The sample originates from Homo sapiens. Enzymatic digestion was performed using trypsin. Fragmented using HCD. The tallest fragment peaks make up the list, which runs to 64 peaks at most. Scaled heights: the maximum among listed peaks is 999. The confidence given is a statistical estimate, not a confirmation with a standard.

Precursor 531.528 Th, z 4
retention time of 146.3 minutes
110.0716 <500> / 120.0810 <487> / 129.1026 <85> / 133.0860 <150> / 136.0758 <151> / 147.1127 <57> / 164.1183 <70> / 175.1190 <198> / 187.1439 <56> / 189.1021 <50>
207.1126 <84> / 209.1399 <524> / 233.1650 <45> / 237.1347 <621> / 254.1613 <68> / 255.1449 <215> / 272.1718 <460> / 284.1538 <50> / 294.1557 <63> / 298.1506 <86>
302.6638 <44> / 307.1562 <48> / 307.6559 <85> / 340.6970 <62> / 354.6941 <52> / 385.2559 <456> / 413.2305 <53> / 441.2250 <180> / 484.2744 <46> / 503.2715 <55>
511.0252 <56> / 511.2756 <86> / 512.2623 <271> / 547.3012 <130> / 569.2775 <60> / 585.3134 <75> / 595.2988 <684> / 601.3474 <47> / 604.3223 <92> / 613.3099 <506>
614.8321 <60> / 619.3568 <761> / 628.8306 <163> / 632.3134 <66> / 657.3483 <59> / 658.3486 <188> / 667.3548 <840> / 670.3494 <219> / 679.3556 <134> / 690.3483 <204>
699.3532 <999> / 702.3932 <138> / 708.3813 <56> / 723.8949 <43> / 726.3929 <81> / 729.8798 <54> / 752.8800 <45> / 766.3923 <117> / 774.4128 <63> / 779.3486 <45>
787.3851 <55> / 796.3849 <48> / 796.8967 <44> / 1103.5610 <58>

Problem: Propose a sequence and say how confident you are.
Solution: HVGFATIPRNYTM[+15.9949]SFLPR
P(correct): 99%
Alternative assignments: nothing close

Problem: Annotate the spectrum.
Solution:
110.0716  imm(H)
120.0810  imm(F)
136.0758  imm(Y)
175.1190  y1
209.1399  a2
237.1347  b2
254.1613  y2-H2O
255.1449  y2-NH3
272.1718  y2
294.1557  b3
298.1506  b6-H2O^2+
307.1562  b6^2+
354.6941  b7-H2O^2+
385.2559  y3
413.2305  a4
441.2250  b4
512.2623  b5
547.3012  b10^2+
585.3134  a6
595.2988  b6-H2O
601.3474  y5-H2O
613.3099  b6
619.3568  y5
628.8306  b11^2+
632.3134  internal-PRNYT
667.3548  y11-CH4SO^2+
670.3494  b12-H2O^2+
679.3556  b12^2+
690.3483  y11-H2O^2+
699.3532  y11^2+
702.3932  y6-CH4SO
708.3813  b7-H2O
726.3929  b7
766.3923  y6
779.3486  internal-PRNYTM[+15.9949]
787.3851  b14-H2O^2+
796.3849  b14^2+

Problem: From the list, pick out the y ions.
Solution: y1, y2, y3, y5, y6 and y11.